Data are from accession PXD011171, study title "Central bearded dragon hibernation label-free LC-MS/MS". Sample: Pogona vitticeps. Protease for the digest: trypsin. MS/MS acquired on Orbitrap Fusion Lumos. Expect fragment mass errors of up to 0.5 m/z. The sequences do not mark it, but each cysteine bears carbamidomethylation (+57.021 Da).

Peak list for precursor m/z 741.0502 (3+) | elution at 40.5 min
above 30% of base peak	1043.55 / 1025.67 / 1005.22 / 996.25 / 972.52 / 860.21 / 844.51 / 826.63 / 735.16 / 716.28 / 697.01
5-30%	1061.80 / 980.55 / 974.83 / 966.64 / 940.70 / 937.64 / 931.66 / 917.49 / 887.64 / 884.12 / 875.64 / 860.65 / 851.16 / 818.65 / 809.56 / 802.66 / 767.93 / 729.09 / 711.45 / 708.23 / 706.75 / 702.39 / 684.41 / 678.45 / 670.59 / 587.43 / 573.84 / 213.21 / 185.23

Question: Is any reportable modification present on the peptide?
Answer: No, there is none to report.

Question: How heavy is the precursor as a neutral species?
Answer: The neutral mass is 2220.129 Da, from (m/z − 1.00728) × 3.

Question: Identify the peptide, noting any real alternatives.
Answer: VLELDHKNTQAQQELNNAR (0.99)

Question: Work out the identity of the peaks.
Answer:
- a2, 185.23
- b2, 213.21
- y5, 587.43
- y17³⁺, 670.59
- y18³⁺, 708.23
- y6, 716.28
- parent-H2O³⁺, 735.16
- y14²⁺, 826.63
- y7, 844.51
- y15²⁺, 884.12
- y16²⁺, 940.70
- y8, 972.52
- y17²⁺, 1005.22
- y9, 1043.55
- y18²⁺, 1061.80

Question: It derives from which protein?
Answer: DnaJ homolog subfamily C member 7 (DNAJC7, A0A6J0V791), residues 139 to 157.

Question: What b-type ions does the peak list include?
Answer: b2.